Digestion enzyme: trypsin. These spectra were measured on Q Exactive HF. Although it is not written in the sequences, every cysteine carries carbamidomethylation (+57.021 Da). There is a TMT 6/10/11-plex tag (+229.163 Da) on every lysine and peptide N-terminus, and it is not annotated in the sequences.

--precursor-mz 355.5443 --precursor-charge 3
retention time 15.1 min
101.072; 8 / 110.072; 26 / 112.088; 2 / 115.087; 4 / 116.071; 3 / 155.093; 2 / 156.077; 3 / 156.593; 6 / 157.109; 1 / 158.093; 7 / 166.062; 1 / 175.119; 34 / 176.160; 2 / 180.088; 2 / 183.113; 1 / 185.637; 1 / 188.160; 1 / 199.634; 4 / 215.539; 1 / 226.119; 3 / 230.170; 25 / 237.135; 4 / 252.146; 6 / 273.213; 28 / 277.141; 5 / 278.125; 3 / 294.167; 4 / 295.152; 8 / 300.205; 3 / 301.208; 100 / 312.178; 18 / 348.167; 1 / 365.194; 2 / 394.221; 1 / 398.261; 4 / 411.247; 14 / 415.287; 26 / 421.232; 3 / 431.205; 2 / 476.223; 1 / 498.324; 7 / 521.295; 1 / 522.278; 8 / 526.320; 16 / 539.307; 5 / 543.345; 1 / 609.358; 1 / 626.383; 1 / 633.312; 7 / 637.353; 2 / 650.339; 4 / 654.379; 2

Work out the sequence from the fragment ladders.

The precursor at m/z 355.5443, charge 3+, has a neutral mass of 1063.611 Da.

For the y series, read from the C-terminus and start from water plus a proton (19.018):
y1 175.119: +156.101 = R
y2 312.178: +137.059 = H
y3 411.247: +99.069 = V
y4 539.307: +128.060 = Q
Final y -> MH+: 525.31 = an unassigned stretch

The b ions, taken from the N-terminus, build up from a proton (1.007):
b1 301.208: +300.201 = A with the terminal +229.16
b2 398.261: +97.053 = P
b3 526.320: +128.059 = Q
b4 654.379: +128.059 = Q
From the last b ion to the whole peptide (MH+, less water): 392.23 = an unassigned stretch

Matched to APQQVHR, 1063.609 Da calc.

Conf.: 99%
Matched peaks:
b1 301.208
y1 175.119
a1 273.213
H immonium 110.072
whole tag 230.170
y2 312.178
b3 526.320
y3 411.247
y4-NH3 522.278
Q immonium 101.072
y2-NH3 295.152
a3 498.324
y1-NH3 158.093
y2²⁺ 156.593
y4 539.307
int VH 237.135
y2-H2O 294.167
y5-NH3 650.339
b2 398.261
int PQ 226.119
int QVH 365.194
b4 654.379
R-NH3 immonium 112.088
b4-NH3 637.353
y1-H2O 157.109
y4-H2O 521.295
y3-NH3 394.221
a4 626.383